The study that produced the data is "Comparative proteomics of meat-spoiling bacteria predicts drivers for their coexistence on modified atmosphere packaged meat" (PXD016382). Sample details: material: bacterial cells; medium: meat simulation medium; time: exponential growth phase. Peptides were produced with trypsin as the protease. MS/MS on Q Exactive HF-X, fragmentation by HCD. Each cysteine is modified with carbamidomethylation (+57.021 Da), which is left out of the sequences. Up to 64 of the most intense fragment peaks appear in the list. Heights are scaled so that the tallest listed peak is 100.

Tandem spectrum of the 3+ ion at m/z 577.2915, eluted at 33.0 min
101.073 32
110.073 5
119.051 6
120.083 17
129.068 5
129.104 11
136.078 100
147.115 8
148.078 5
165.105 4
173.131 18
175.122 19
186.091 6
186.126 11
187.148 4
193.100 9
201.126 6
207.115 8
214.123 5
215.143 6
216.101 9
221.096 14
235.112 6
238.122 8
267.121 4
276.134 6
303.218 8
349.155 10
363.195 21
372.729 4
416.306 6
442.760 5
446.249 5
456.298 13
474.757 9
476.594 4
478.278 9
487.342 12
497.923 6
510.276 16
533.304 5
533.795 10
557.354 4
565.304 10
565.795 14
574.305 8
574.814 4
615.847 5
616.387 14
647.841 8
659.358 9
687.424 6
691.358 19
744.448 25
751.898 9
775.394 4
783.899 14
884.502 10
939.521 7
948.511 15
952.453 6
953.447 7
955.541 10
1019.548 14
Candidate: YGQSFQAGM[Oxidation]GAEAIKR
Chance of being right: 0.99
Competing matches: none
Share of listed intensity explained: 71% | Cleavages seen: 15 of 15 | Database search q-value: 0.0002 | Protein: DNA-directed RNA polymerase subunit beta' (rpoC, P77839) | Taxon: Brochothrix thermosphacta
Peaks accounted for: 101.073 = Imm-Q, 120.083 = Imm-F, 129.068 = internal AG, 136.078 = Imm-Y, 175.122 = y1, 186.091 = internal GQ, 193.100 = a2, 207.115 = internal SF-CO, 216.101 = internal QS, 221.096 = b2, 235.112 = internal SF, 303.218 = y2, 349.155 = b3, 372.729 = y7++, 416.306 = y3, 442.760 = y9-CH4SO++, 446.249 = y8++, 474.757 = y9++, 478.278 = y10-CH4SO++, 487.342 = y4, 510.276 = y10++, 565.304 = y11-H2O++, 565.795 = y11-NH3++, 574.305 = y11++, 616.387 = y5, 647.841 = y12++, 659.358 = y13-CH4SO++, 687.424 = y6, 691.358 = y13++, 744.448 = y7, 751.898 = y15-CH4SO++, 783.899 = y15++, 884.502 = y9-CH4SO, 948.511 = y9, 955.541 = y10-CH4SO, 1019.548 = y10